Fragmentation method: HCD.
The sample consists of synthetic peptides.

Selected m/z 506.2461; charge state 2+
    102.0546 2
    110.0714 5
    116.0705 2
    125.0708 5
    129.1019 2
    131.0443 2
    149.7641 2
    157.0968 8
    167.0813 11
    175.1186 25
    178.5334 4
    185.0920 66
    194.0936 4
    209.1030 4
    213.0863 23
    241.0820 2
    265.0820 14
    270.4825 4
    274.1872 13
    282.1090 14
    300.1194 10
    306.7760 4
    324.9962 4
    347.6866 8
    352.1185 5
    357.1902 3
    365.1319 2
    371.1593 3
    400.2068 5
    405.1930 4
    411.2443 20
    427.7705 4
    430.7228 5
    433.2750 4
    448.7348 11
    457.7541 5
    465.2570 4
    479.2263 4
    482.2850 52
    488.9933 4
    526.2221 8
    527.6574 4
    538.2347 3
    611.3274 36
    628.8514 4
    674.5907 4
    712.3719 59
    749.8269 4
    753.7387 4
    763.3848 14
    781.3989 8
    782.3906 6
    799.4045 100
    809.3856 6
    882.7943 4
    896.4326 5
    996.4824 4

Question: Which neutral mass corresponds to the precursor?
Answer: Result 1010.478 Da; calc: (m/z − 1.00728) × 2.

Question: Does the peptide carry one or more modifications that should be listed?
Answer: No reportable modification.

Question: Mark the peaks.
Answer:
175.1186	y1+
274.1872	y2+
411.2443	y3+
482.2850	y4+
611.3274	y5+
712.3719	y6+
799.4045	y7+
400.2068	y7++
448.7348	y8++
213.0863	b2+
300.1194	b3+
465.2570	y4-NH3+
347.6866	y6-H2O++
781.3989	y7-H2O+
282.1090	b3-H2O+
185.0920	a2+
209.1030	internal-AH
102.0546	imm E
110.0714	imm H

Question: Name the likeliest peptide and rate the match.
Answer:
- DPSTEAHVR (confidence 0.99)

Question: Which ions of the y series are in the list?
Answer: y1, y2, y3, y4, y5, y6, y7 and y8.

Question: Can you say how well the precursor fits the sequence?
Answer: The calculated value is m/z 506.2463, and the resulting error is -0.5 ppm.